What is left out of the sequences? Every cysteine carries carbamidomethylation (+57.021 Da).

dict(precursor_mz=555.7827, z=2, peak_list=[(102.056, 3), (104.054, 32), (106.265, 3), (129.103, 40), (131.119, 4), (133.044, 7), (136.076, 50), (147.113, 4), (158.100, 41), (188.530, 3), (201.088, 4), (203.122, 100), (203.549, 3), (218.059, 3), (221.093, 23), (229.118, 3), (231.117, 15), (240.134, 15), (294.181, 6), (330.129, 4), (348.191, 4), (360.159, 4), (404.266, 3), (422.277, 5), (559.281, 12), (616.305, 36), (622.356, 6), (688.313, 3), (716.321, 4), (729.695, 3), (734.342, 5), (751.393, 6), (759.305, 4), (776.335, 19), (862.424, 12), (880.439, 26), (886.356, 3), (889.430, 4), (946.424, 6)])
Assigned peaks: 203.122: a2; 129.103: y1-18; 104.054: immonium M; 880.439: y7; 231.117: b2; 862.424: y7-18; 622.356: y5; 751.393: y6; 294.181: y2; 422.277: y3; 330.129: internal-EEA; 201.088: internal-EA; 360.159: b3; 147.113: y1; 404.266: y3-18; 229.118: internal-VE; 102.056: immonium E
Best match: MVEEAEKFK [fairly high]
Mods: none; Elemental formula: C49H79N11O16S; Theoretical neutral mass: 1109.5427 Da; Mass error: +7.3 ppm; Intensity explained: 52%; Cleavages seen: 6 of 8; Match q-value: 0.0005; From protein: non-chaperonin molecular chaperone ATPase (hsp70-2, Q7RW06); Species: Neurospora crassa

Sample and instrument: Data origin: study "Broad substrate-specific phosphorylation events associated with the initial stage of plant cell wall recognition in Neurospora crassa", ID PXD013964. organism=Neurospora crassa. Experimental condition: strain: FGSC 2489; genotype: wild type; medium: Vogel's salts, pre-grown on 2% sucrose; treatment: D-xylose; dose: 2 mM; time: 2 minute. Proteolytic enzyme: trypsin. The mass spectrometer used for acquisition was Q Exactive.